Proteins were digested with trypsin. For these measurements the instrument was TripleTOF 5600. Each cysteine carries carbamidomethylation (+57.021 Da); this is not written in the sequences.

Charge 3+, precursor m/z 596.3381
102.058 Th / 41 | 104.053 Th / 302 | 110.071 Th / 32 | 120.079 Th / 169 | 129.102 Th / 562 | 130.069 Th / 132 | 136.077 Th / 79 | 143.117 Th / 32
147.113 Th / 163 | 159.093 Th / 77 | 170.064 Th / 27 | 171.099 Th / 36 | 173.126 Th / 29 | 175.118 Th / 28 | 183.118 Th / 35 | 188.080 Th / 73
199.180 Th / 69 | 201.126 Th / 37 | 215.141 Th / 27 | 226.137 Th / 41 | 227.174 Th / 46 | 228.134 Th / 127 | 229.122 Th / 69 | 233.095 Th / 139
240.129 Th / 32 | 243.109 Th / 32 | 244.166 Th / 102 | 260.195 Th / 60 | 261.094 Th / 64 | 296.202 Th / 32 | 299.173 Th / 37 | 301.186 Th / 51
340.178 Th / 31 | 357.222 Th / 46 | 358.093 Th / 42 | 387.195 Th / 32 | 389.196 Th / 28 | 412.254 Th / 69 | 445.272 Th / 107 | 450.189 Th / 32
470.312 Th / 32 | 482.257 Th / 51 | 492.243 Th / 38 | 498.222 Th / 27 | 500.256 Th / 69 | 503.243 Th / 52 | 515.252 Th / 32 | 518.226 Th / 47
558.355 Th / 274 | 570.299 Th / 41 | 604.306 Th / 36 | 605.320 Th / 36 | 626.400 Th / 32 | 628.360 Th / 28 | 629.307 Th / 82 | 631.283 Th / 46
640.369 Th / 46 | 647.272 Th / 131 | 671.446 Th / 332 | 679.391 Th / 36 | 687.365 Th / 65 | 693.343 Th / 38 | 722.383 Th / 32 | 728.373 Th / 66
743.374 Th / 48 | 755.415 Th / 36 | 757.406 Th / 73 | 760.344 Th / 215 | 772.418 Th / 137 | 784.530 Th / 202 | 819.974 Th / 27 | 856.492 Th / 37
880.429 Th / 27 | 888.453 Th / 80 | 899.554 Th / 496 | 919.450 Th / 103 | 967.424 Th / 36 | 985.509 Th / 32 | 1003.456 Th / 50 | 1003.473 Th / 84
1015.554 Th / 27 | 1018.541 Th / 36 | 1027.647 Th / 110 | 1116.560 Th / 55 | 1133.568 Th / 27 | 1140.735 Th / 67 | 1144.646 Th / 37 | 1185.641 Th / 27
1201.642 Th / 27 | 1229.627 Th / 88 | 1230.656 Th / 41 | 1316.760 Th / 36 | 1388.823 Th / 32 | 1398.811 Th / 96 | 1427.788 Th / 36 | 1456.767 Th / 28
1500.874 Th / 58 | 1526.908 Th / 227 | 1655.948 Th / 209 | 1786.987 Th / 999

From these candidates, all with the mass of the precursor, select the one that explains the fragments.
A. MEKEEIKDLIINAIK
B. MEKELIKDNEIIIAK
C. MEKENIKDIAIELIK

A = MEKEEIKDLIINAIK.

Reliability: high
Matched peaks: 104.053 is immonium M, 129.102 is y1-H2O, 147.113 is y1, 199.180 is LI-CO internal, 227.174 is LI internal, 228.134 is IN internal, 233.095 is a2, 260.195 is y2, 261.094 is b2, 299.173 is INA internal, 412.254 is IINA internal, 445.272 is y4, 518.226 is b4, 558.355 is y5, 647.272 is b5, 671.446 is y6, 755.415 is b13-H2O 2+, 760.344 is b6, 784.530 is y7, 819.974 is y14-NH3 2+, 888.453 is b7, 899.554 is y8, 1003.473 is b8, 1027.647 is y9, 1116.560 is b9, 1140.735 is y10, 1201.642 is a10, 1229.627 is b10, 1398.811 is y12, 1456.767 is b12, 1526.908 is y13, 1655.948 is y14, 1786.987 is precursor